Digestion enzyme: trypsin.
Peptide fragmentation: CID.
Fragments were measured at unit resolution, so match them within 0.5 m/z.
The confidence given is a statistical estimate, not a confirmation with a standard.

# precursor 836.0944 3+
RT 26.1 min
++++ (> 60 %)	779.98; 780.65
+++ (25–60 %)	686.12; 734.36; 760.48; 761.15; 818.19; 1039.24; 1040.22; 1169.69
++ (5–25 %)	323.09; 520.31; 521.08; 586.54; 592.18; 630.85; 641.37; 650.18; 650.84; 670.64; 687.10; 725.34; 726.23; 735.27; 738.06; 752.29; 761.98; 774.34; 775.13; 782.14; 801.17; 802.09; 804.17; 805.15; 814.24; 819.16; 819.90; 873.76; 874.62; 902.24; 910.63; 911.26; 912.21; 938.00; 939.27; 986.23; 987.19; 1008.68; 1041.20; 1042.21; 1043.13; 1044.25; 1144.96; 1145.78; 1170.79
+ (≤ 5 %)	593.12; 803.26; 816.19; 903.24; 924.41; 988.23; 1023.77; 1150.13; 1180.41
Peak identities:
686.12	y7
814.24	y8 +Q
1039.24	y10 +PQ
520.31	y10++
761.15	y14++
873.76	y16++ +PE
1008.68	y19++ +PAT
1169.69	y22++ +PPK
779.98	y22+++
986.23	b10
734.36	b14++
911.26	b17++ +PQQ
1144.96	b22++
1180.41	b23++ +A
725.34	b14-H2O++
687.10	y7 M+1
987.19	b10 M+1
1040.22	y10 M+1
Candidates, best first:
1. PAPPKPATPEPQQQPQQPQGGEAK (very strong)
Mods: none; Explained intensity: 46%; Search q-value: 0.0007; Measured neutral mass: 2505.261 Da